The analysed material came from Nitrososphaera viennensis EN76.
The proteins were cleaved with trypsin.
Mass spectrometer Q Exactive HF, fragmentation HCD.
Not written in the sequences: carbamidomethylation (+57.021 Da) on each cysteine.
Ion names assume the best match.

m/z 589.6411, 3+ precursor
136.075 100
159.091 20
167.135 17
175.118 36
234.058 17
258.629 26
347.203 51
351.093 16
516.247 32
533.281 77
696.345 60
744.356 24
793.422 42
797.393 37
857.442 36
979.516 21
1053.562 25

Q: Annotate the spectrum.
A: Imm-Y = 136.075 | Imm-W = 159.091 | y1 = 175.118 | y4-NH3²⁺ = 258.629 | y3 = 347.203 | b5 = 516.247 | y4 = 533.281 | y5 = 696.345 | y6 = 797.393 | b8 = 857.442 | b10-H2O = 1053.562

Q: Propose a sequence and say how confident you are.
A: IPSAM(ox)LLDLTYWATR
Confidence: 95%

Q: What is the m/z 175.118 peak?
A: The ion at m/z 175.118 is y1, corresponding to the last residue (R), charge 1+.

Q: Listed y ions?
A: y1, y3, y4, y5 and y6.

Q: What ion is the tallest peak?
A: The signal at m/z 136.075 is annotated Imm-Y: the immonium ion of tyrosine.